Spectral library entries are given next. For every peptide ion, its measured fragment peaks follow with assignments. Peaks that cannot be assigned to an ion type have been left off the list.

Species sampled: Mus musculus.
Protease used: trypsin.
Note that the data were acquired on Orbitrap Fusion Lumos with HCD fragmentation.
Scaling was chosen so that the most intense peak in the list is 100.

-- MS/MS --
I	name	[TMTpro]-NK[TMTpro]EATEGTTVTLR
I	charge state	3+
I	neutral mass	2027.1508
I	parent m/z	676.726
175.119 | 100 [y1]
1048.564 | 60 [y10]
747.437 | 58 [y7]
670.722 | 38 [parent-H2O+++]
490.805 | 30 [b3++]
1177.603 | 29 [y11]
861.977 | 28 [b11-H2O++]
977.528 | 27 [y9]
820.463 | 27 [b10++]
761.925 | 27 [b9-H2O++]
770.927 | 27 [b9++]
305.215 | 26 [cleaved tag]
641.369 | 25 [b6++]
526.326 | 25 [b4++]
805.460 | 24 [y12++]
419.256 | 24 [b1]
288.203 | 22 [y2]
720.406 | 19 [b8++]
576.852 | 16 [b5++]
158.093 | 16 [y1-NH3]
876.480 | 15 [y8]
669.882 | 14 [b7++]
870.990 | 13 [b11++]
372.225 | 11 [y3-NH3]
389.252 | 11 [y3]
Assignment confidence: firm

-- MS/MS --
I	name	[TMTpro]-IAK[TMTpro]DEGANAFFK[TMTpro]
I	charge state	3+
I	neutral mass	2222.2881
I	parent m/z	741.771
451.320 | 100 [y1]
704.407 | 43 [b8++]
418.300 | 33 [b1]
305.215 | 31 [cleaved tag]
745.461 | 28 [y3]
598.390 | 25 [y2]
518.837 | 20 [b4++]
739.921 | 17 [b9++]
390.303 | 17 [a1]
120.081 | 16 [F immonium]
799.463 | 15 [y4-NH3]
813.465 | 15 [b10++]
489.338 | 10 [b2]
903.500 | 10 [y11++]
816.494 | 9 [y4]
1058.599 | 8 [y7]
930.538 | 8 [y5]
736.095 | 8 [parent-NH3+++]
1187.640 | 8 [y8]
Assignment confidence: firm

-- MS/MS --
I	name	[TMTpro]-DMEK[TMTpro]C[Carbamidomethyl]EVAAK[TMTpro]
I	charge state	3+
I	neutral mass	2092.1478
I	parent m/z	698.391
451.320 | 100 [y1]
593.395 | 67 [y3]
522.358 | 65 [y2]
701.354 | 61 [b6++]
750.888 | 48 [b7++]
420.242 | 47 [b1]
786.407 | 45 [b8++]
305.215 | 45 [cleaved tag]
837.467 | 30 [y9++]
821.927 | 28 [b9++]
981.535 | 25 [y6]
680.323 | 24 [b3]
692.465 | 23 [y4]
707.424 | 17 [y7++]
556.816 | 13 [b4++]
Assignment confidence: firm

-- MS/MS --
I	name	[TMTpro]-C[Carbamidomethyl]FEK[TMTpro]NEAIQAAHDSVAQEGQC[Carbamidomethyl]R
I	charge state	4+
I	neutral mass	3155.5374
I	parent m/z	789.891
744.394 | 100 [b7++]
1149.495 | 83 [y10]
1034.469 | 82 [y9]
848.368 | 76 [y7]
800.935 | 63 [b8++]
864.965 | 62 [b9++]
110.071 | 50 [H immonium]
708.877 | 47 [b6++]
708.368 | 46 [b13+++]
1286.553 | 38 [y11]
520.228 | 34 [y4]
936.005 | 33 [b11++]
587.333 | 30 [b4++]
900.487 | 27 [b10++]
947.434 | 25 [y8]
737.377 | 23 [b14+++]
777.333 | 19 [y6]
1428.627 | 18 [y13]
785.390 | 18 [parent-H2O++++]
644.355 | 17 [b5++]
1357.592 | 17 [y12]
253.093 | 17 [int. HD]
643.781 | 16 [y11++]
465.245 | 15 [b1]
649.273 | 14 [y5]
175.119 | 11 [y1]
305.216 | 11 [cleaved tag]
318.123 | 10 [y2-NH3]
1132.475 | 10 [y10-NH3]
612.314 | 10 [b2]
679.299 | 9 [y12++]
741.351 | 9 [b3]
760.302 | 8 [y6-NH3]
395.167 | 7 [int. AAHD]
101.071 | 7 [Q immonium]
1556.693 | 6 [y14]
1131.484 | 6 [y10-H2O]
Assignment confidence: firm

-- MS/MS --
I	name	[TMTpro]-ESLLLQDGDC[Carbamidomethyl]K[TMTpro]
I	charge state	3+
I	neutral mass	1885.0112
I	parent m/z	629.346
451.320 | 100 [y1]
747.458 | 97 [b4]
634.374 | 88 [b3]
611.350 | 36 [y2]
898.423 | 26 [y5]
305.214 | 24 [cleaved tag]
783.401 | 23 [y4]
860.543 | 19 [b5]
521.289 | 18 [b2]
434.258 | 18 [b1]
102.055 | 15 [E immonium]
101.071 | 12 [Q immonium]
719.462 | 10 [a4]
616.362 | 9 [b3-H2O]
606.378 | 8 [a3]
726.377 | 8 [y3]
306.178 | 6 [y2++]
Assignment confidence: firm